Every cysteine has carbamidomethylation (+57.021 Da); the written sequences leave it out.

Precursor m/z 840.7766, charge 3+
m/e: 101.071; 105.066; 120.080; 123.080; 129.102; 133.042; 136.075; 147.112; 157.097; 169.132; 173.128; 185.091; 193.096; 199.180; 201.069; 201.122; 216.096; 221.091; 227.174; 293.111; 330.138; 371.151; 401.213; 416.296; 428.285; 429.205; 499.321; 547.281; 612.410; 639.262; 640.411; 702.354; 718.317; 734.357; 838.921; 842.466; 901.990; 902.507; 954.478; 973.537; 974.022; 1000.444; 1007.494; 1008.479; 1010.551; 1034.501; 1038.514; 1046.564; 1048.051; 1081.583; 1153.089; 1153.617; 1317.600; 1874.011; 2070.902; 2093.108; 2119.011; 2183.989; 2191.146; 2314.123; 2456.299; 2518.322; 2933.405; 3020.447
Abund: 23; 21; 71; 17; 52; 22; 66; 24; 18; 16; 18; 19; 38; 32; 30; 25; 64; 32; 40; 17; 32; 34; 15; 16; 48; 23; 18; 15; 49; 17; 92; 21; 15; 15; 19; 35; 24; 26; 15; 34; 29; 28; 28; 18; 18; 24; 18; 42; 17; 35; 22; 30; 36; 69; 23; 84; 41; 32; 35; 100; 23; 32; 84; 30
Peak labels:
| m/z | ion |
|---|---|
| 147.11 | y1 |
| 901.99 | y18^2 |
| 1874.01 | y19 |
| 1046.56 | y21^2 |
| 2191.15 | y22 |
| 1153.09 | y23^2 |
| 216.10 | b2 |
| 330.14 | b3 |
| 429.21 | b4 |
| 718.32 | b7 |
| 129.10 | y1-18 |
| 401.21 | a4 |
| 101.07 | imm Q |
| 120.08 | imm F |
Leading candidate: SQNVM[Oxidation]AAASIANIVKSSFGPVGLDK, high
Mods: oxidation on M5
Calculated monoisotopic mass: 2519.3054 Da
Precursor error: +1.0 ppm
Backbone bonds with an ion: 6 of 24
Source protein: T-complex protein 1 subunit alpha (Tcp1, P11983)
Organism: Mus musculus
Precursor neutral mass: 2519.308 Da
Stretches of unproven order: S1-Q2, M5-A6, A8-D24

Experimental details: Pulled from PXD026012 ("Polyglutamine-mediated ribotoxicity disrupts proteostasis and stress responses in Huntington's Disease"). Organisms in this study: Homo sapiens and Mus musculus. The proteins were cleaved with trypsin. The peak lists were processed by MaxQuant, which moves fragments of known charge to their 1+ m/z.